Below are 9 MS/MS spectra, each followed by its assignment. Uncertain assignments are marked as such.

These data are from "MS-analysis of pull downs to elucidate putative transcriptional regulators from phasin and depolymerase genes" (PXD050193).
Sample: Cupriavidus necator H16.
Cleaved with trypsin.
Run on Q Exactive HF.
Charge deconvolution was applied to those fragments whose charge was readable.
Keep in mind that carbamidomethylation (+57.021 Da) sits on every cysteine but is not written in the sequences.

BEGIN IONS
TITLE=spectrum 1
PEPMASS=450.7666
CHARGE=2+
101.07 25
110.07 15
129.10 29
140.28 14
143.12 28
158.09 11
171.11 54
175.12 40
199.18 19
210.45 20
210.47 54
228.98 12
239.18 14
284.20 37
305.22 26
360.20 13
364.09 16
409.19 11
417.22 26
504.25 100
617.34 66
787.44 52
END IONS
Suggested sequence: IGLLSGGQR
Confidence: 0.99
Mods: none; Monoisotopic mass: 899.5189 Da; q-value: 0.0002
Ions assigned:
504.25  y5
617.34  y6
171.11  b2
787.44  y8
175.12  y1
284.20  b3
143.12  a2
417.22  y4
101.07  immonium Q
360.20  y3
158.09  y1-NH3

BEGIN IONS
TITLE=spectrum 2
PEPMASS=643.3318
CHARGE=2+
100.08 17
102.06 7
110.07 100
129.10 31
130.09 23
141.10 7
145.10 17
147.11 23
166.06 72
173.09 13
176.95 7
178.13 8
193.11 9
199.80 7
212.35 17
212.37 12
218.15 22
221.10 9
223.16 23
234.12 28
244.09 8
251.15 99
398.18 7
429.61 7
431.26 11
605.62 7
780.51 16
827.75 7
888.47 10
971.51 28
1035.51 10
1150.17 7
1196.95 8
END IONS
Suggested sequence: IHM[Oxidation]GVTAENVAK
Confidence: 0.90
Mods: oxidation on M3; Monoisotopic mass: 1284.6496 Da; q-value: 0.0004
Ions assigned:
110.07  immonium H
251.15  b2
129.10  y1-H2O
971.51  y10-CH4SO
130.09  y1-NH3
147.11  y1
223.16  a2
218.15  y2
145.10  int. TA-CO
173.09  int. TA
431.26  y4
1035.51  y10
888.47  y9
244.09  int. EN
398.18  b3
102.06  immonium E

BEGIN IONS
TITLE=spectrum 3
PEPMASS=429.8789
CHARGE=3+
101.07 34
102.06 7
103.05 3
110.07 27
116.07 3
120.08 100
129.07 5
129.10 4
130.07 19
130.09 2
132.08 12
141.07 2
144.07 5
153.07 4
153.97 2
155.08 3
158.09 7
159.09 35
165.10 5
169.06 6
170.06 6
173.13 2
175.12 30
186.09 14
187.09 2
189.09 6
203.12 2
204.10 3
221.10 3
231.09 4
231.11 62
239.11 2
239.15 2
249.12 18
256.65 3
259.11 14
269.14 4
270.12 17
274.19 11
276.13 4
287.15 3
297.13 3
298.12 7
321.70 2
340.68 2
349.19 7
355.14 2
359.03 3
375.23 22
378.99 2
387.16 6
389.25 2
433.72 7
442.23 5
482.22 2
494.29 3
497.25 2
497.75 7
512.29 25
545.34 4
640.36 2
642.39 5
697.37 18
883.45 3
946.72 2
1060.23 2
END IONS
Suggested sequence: EFQWGQHTVR
Confidence: 0.99
Mods: none; Monoisotopic mass: 1286.6156 Da; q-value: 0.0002
Ions assigned:
120.08  immonium F
159.09  immonium W
101.07  immonium Q
175.12  y1
110.07  immonium H
512.29  y4
375.23  y3
697.37  y6
249.12  a2
259.11  b2-H2O
274.19  y2
497.75  y8-NH3(2+)
433.72  y7-NH3(2+)
158.09  y1-NH3
349.19  y6(2+)
102.06  a1
387.16  b3-H2O
442.23  y7(2+)
276.13  int. FQ
256.65  y4(2+)
494.29  y4-H2O
883.45  y7
340.68  y6-NH3(2+)
497.25  y8-H2O(2+)
640.36  y5

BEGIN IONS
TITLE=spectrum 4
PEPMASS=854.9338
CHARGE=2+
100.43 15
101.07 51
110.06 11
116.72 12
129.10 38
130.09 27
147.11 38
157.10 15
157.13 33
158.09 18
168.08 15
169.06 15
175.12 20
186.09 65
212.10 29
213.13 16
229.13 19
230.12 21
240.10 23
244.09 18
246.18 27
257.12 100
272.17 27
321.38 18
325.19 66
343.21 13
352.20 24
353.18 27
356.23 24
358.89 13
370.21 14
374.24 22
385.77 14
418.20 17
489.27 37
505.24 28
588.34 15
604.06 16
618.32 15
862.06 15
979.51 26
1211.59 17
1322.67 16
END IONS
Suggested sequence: QGAIQTMDYLVDQVK
Confidence: 0.99
Mods: none; Monoisotopic mass: 1707.8502 Da; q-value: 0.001
Ions assigned:
257.12  b3
186.09  b2
101.07  a1
129.10  y1-H2O
147.11  y1
489.27  y4
212.10  int. QT-H2O
246.18  y2
353.18  b4-NH3
130.09  y1-NH3
979.51  y8
352.20  b4-H2O
356.23  y3-H2O
240.10  b3-NH3
374.24  y3
230.12  int. QT
229.13  a3
244.09  int. DQ
158.09  a2
1211.59  y10
588.34  y5
168.08  b2-H2O
169.06  b2-NH3
370.21  b4

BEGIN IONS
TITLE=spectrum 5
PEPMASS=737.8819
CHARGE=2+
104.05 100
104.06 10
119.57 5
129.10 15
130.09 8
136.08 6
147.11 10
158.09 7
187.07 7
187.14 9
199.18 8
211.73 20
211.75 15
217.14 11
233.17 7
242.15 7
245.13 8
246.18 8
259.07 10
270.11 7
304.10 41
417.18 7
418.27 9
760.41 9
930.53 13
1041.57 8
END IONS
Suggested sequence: DGMLQGINIDATVK
Confidence: 0.99
Mods: none; Monoisotopic mass: 1473.7497 Da; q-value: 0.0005
Ions assigned:
104.05  immonium M
304.10  b3
129.10  y1-H2O
930.53  y9
217.14  int. ML-CO
147.11  y1
418.27  y4
760.41  y7
1041.57  y10-NH3
130.09  y1-NH3
245.13  int. ML
246.18  y2
417.18  b4
187.07  int. DA
242.15  int. LQ

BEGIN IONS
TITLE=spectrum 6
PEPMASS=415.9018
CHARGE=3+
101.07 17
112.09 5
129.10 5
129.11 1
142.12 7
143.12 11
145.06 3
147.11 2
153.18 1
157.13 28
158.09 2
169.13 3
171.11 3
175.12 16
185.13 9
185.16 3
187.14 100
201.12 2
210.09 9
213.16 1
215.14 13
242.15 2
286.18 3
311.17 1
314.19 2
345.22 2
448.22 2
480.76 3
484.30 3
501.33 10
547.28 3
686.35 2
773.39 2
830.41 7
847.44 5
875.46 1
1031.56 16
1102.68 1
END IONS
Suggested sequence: TIALGSSDGLRR
Confidence: 0.90
Mods: none; Monoisotopic mass: 1244.6837 Da; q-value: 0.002
Ions assigned:
187.14  a2
157.13  int. IA-CO
1031.56  y10
175.12  y1
215.14  b2
143.12  int. LG-CO
501.33  y4
185.13  int. IA
830.41  y8-NH3
847.44  y8
112.09  immonium R-NH3
171.11  int. LG
286.18  b3
145.06  int. GS
484.30  y4-NH3
480.76  y9(2+)
242.15  int. ALG
773.39  y7-NH3
686.35  y6-NH3
158.09  y1-NH3
314.19  y2-NH3
129.11  immonium R

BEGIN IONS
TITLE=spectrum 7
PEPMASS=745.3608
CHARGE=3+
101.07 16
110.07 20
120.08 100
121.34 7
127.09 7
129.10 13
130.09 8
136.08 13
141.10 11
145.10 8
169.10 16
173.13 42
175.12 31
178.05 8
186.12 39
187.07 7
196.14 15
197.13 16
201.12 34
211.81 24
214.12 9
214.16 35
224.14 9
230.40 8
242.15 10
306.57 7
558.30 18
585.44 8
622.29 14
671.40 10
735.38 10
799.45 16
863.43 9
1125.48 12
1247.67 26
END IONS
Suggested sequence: SIADWHESAQFVQITAAGM[Oxidation]R
Confidence: 0.90
Mods: oxidation on M19; Monoisotopic mass: 2233.0586 Da; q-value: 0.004
Ions assigned:
120.08  immonium F
173.13  a2
201.12  b2
175.12  y1
110.07  immonium H
622.29  y6
1125.48  b10
735.38  y7
863.43  y8

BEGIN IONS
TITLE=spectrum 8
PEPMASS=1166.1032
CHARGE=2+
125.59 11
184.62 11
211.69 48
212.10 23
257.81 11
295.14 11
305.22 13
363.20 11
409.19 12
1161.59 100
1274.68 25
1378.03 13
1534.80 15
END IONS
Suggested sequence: NPNTLAADFIIPAGTEPFVSTR
Confidence: 0.60
Could also be: another sequence or form 0.40
Ions assigned:
1161.59  y11
1274.68  y12
212.10  b2
1534.80  y14
409.19  b4-H2O
363.20  y3

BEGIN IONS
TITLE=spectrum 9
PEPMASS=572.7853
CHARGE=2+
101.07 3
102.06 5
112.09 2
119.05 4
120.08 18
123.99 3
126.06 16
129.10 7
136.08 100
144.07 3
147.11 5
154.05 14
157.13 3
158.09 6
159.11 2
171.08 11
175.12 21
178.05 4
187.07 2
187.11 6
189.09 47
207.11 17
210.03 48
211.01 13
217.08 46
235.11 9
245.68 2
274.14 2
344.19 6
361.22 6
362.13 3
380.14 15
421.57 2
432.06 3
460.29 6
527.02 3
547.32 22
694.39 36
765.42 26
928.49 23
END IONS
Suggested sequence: SEYAFSVSVR
Confidence: 0.99
Mods: none; Monoisotopic mass: 1143.5560 Da; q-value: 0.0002
Ions assigned:
136.08  immonium Y
189.09  a2
217.08  b2
694.39  y6
765.42  y7
928.49  y8
547.32  y5
175.12  y1
120.08  immonium F
207.11  int. YA-CO
380.14  b3
235.11  int. YA
344.19  y3-NH3
158.09  y1-NH3
460.29  y4
361.22  y3
187.11  int. SV
102.06  immonium E
362.13  b3-H2O
112.09  immonium R-NH3
159.11  int. SV-CO
274.14  int. SVS